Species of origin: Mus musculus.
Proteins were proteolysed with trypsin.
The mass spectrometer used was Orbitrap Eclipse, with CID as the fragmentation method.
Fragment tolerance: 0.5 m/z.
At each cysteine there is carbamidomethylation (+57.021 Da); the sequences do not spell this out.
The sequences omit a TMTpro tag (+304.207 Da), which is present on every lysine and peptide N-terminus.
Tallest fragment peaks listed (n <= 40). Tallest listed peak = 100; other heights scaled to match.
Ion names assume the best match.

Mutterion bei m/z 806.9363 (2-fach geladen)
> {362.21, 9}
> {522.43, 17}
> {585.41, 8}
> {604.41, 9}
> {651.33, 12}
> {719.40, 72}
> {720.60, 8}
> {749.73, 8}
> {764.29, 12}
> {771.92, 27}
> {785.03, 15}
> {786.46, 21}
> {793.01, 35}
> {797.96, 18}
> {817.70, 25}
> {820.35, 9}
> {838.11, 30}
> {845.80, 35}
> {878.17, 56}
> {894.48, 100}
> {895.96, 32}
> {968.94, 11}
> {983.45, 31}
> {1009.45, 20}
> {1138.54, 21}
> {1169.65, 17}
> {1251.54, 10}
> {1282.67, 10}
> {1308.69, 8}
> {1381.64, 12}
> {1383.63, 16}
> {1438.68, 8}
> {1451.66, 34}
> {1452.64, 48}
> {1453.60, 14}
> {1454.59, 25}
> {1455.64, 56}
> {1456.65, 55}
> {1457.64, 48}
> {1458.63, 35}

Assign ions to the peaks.
b_1 at 362.21; b_7++ at 585.41; b_3 at 604.41; b_4 at 719.40; p-H2O++ at 797.96; b_5 at 820.35; y_7 at 894.48; b_6 at 983.45; y_8 at 1009.45; y_9 at 1138.54; b_7 at 1169.65; y_10 at 1251.54; b_8 at 1282.67; b_9 at 1381.64; b_10 at 1438.68

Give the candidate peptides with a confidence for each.
GIEDTYWLVGR, 0.99

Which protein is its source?
Retinal guanylyl cyclase 1 (Gucy2e, P52785), residues 1052 to 1062.

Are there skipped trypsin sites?
Count: 0.